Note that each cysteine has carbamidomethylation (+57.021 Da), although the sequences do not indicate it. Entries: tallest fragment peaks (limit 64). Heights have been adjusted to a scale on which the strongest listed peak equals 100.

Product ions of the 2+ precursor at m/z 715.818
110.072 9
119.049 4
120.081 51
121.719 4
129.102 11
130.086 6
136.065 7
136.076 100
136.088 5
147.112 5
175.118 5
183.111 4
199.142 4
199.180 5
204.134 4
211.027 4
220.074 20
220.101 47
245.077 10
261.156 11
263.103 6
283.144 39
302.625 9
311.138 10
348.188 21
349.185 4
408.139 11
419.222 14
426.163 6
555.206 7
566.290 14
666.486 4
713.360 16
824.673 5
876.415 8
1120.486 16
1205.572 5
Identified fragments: 147.112 y1 +K, 204.134 y2 +G, 261.156 y3 +G, 348.188 y4 +S, 419.222 y5 +A, 566.290 y6 +F, 713.360 y7 +F, 876.415 y8 +Y, 1120.486 y10 +DE, 311.138 b2 +YF, 426.163 b3 +D, 555.206 b4 +E, 129.102 y1-H2O, 130.086 y1-NH3, 283.144 a2, 245.077 int DE, 263.103 int FD, 408.139 int DEY, 120.081 F immonium, 136.076 Y immonium
Best hit: YFDEYFFASGGK
ID confidence: confident, 99%
Elemental formula: C70H87N13O20
Calculated monoisotopic mass: 1429.6190 Da
Share of listed intensity explained: 72%
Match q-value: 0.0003
Source protein: High molecular weight rhoptry protein 2 (RhopH2, C0H571)
Residues: 201-212
Taxon: Plasmodium falciparum
Measured neutral mass: 1429.621 Da
Order not fixed by the main ion series: Y1-F2

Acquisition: This one is from Plasmodium falciparum 3D7. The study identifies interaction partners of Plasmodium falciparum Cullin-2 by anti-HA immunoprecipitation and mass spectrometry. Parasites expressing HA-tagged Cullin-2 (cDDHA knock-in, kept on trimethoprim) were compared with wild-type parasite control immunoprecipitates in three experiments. The sample: material: asexual blood-stage parasites (saponin-isolated); genotype: PfCullin-2-cDDHA knock-in (HA-tagged); treatment: bait PfCullin-2-HA; extract: anti-HA immunoprecipitate. Enzymatic digestion was performed using trypsin. Fragmentation was carried out by HCD, with Q Exactive HF as the instrument.